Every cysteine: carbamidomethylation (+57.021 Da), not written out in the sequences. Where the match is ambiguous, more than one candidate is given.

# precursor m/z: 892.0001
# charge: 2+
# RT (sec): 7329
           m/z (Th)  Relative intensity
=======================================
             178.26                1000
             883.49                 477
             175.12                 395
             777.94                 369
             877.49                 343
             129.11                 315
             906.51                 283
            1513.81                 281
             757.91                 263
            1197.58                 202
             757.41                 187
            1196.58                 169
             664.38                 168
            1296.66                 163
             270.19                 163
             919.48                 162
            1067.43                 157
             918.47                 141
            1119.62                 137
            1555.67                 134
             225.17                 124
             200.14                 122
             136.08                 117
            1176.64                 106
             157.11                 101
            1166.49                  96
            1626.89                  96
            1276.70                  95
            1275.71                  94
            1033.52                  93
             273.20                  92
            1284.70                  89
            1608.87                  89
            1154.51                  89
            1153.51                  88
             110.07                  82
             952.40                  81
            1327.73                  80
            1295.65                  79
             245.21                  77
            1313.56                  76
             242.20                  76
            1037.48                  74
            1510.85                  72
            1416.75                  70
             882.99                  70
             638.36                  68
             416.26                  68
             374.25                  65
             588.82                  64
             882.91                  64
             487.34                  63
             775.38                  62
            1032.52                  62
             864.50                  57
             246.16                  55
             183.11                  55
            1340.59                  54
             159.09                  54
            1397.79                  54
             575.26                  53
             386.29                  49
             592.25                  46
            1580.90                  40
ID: RLPPAIGGDLEGVYVAR (confidence 0.99)
Modified residues: none
Chemical formula: C80H131N23O23
Monoisotopic mass: 1781.9788 Da
Mass error: +3.8 ppm
Share of listed intensity explained: 43%
Protein: Probable ferredoxin reductase protein (RHE_CH01347, Q2KAI5)
Precursor neutral mass: 1781.986 Da
Order taken from the database: P4-D9, L10-E11, Y14-V15
Peaks accounted for: 883.49 [prec-NH3^2]; 175.12 [y1]; 877.49 [b9]; 906.51 [y8]; 1513.81 [y15]; 757.91 [y15^2 13C]; 757.41 [y15^2]; 664.38 [y6]; 270.19 [b2]; 1119.62 [b11]; 136.08 [immonium Y]; 1176.64 [b12]; 157.11 [y1-H2O]; 1626.89 [y16]; 1276.70 [b13 13C]; 1275.71 [b13]; 1608.87 [b16]; 242.20 [a2]; 1416.75 [y14]; 882.99 [prec-H2O^2]; 638.36 [b13^2]; 588.82 [b12^2]; 246.16 [y2]

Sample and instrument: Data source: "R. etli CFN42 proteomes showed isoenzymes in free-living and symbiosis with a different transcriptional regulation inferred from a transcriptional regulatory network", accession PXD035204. Source organism: Rhizobium etli CFN 42. The sample: strain: CFN42; material: bacteroids from root nodules; setting: symbiosis with Phaseolus vulgaris; time: 18 days post-inoculation. Proteins were proteolysed with trypsin. Acquired on LTQ with HCD.